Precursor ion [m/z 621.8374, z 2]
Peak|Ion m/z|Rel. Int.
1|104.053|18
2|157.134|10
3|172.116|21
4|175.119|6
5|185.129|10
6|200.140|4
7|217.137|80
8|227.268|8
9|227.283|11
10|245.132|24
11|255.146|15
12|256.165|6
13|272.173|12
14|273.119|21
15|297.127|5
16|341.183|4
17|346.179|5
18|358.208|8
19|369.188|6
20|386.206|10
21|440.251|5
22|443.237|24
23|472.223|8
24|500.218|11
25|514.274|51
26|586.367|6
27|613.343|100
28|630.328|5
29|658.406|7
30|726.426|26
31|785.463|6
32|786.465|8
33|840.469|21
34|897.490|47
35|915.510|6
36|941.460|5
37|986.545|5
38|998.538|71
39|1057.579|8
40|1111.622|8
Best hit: MLTGNIVAGNPR [99%]
PTMs: none
Precursor mass error: +4.2 ppm
Explained intensity: 79%
Measured neutral mass: 1241.660 Da
Peptide ends: one end was not made by the enzyme
Residues the ladder does not order: G9-N10
Peak identities: 175.119 is y1 | 272.173 is y2 | 443.237 is y4 | 514.274 is y5 | 613.343 is y6 | 726.426 is y7 | 840.469 is y8 | 897.490 is y9 | 998.538 is y10 | 1111.622 is y11 | 245.132 is b2 | 346.179 is b3 | 630.328 is b6 | 255.146 is y2-NH3 | 369.188 is y3-NH3 | 500.218 is b5-NH3 | 217.137 is a2 | 273.119 is int. TGN | 386.206 is int. LTGN | 104.053 is M immonium

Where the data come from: Cleavage enzyme: trypsin. The fragmentation method was HCD.